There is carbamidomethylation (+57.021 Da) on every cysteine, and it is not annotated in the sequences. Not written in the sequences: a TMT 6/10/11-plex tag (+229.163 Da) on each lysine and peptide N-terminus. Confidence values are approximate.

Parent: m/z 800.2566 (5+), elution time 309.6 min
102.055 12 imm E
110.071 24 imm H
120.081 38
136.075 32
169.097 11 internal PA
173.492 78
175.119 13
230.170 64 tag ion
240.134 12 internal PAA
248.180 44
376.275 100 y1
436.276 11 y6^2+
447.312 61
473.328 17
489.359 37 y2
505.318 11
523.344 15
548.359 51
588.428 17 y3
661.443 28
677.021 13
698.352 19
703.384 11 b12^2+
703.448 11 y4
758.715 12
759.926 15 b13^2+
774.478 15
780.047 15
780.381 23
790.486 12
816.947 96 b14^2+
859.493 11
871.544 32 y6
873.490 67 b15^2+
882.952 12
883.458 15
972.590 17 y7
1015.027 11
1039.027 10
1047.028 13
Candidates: {"LLLADENGHVGGLNLLAAGAMAGVPAASLVTPADVIK": "90%"}
Mass error: -0.5 ppm; Intensity explained: 48%; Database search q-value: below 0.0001; Taxon: Sus scrofa; Measured neutral mass: 3996.247 Da

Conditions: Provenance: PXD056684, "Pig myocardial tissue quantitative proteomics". organism=Sus scrofa domesticus. Recorded for this sample: strain: Large White; material: myocardial tissue. The digest was prepared with trypsin. Note that the data were acquired on Orbitrap Fusion with HCD fragmentation.